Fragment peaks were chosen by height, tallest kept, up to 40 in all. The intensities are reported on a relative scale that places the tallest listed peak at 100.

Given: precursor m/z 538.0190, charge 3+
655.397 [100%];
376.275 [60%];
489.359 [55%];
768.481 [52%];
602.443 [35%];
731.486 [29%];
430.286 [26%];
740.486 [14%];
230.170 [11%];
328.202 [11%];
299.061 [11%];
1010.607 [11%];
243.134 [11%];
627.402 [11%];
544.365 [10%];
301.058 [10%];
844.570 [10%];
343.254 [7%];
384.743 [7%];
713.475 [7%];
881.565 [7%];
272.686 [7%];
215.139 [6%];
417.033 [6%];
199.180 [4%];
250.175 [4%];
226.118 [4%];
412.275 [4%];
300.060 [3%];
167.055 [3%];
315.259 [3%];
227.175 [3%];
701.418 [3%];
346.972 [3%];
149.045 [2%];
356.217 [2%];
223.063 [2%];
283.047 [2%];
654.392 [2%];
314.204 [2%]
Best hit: [+229.1629]-ISPQILELIK[+229.1629] (99%)
PTMs: a TMT 6/10/11-plex tag on the N-terminus and a TMT 6/10/11-plex tag on K10
Calculated mass: 1611.0377 Da
Error: -1.6 ppm
Matched intensity: 84%
Taxon: Drosophila melanogaster
Residues the ladder does not order: P3-Q4
Annotation: 199.18 [IL-CO internal], 215.14 [LE-CO internal], 226.12 [PQ internal], 227.18 [IL internal], 230.17 [tag ion], 243.13 [LE internal], 315.26 [a1], 343.25 [b1], 356.22 [ILE internal], 376.28 [y1], 412.28 [b2-H2O], 430.29 [b2], 489.36 [y2], 602.44 [y3], 627.40 [a4], 655.40 [b4], 713.48 [y4-H2O], 731.49 [y4], 740.49 [a5], 768.48 [b5], 844.57 [y5], 881.57 [b6], 1010.61 [b7]

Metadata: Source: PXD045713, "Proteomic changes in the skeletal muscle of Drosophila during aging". The sample was prepared from Drosophila melanogaster. For digestion, trypsin was used. Data were collected with HCD fragmentation on Orbitrap Fusion.